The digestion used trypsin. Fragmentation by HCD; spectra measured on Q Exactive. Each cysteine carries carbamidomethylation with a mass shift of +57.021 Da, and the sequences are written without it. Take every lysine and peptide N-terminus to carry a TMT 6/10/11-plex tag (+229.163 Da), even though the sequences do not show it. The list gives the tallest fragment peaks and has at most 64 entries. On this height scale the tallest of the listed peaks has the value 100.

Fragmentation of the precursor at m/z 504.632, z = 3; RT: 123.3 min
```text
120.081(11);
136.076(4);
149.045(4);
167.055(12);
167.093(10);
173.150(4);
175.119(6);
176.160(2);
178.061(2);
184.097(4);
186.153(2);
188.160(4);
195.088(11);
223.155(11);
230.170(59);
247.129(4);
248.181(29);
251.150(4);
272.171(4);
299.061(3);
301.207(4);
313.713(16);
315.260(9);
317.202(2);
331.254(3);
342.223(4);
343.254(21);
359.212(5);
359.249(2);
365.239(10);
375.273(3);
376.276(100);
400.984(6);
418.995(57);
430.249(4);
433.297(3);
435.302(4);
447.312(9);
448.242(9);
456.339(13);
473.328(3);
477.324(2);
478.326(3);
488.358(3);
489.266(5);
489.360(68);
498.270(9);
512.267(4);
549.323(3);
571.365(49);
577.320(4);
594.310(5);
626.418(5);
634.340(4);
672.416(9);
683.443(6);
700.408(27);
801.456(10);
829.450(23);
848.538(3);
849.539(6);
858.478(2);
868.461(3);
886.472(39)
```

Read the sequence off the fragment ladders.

The precursor is at m/z 504.632, its charge is 3+, and its neutral mass is 1510.874 Da.

The y-ion series, read from the C-terminus, with a start of 19.018 (water plus a proton):
y1 376.276: +357.258 = K(+229.16)
y2 489.360: +113.084 = L/I
y3 626.418: +137.058 = H
y4 683.443: +57.025 = G
Mass difference, last y ion to MH+: 828.44 = a gap of unknown composition

b series, read from the N-terminus, starting from a proton (1.007):
b1 343.254: +342.247 = L/I with the terminal +229.16
b2 456.339: +113.085 = L/I
b3 571.365: +115.026 = D
b4 700.408: +129.043 = E
b5 829.450: +129.042 = E
b6 886.472: +57.022 = G
Spacing between the final b ion and MH+ minus water: 607.40 = a gap of unknown composition

The spectrum is assigned to LLDEEGHIK, calculated mass 1510.876 Da. Caveat: nothing in these steps tells L from I.

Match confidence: 99%
Peaks accounted for:
| m/z | ion |
|---|---|
| 376.28 | y(1) |
| 489.36 | y(2) |
| 626.42 | y(3) |
| 313.71 | y(3)^2 |
| 683.44 | y(4) |
| 342.22 | y(4)^2 |
| 343.25 | b(1) |
| 456.34 | b(2) |
| 571.37 | b(3) |
| 700.41 | b(4) |
| 829.45 | b(5) |
| 886.47 | b(6) |
| 512.27 | b(7)^2 |
| 359.25 | y(1)-NH3 |
| 868.46 | b(6)-H2O |
| 315.26 | a(1) |
| 672.42 | a(4) |
| 801.46 | a(5) |
| 858.48 | a(6) |
| 167.09 | internal GH-CO |
| 195.09 | internal GH |
| 223.16 | internal HI-CO |
| 251.15 | internal HI |
| 230.17 | whole tag |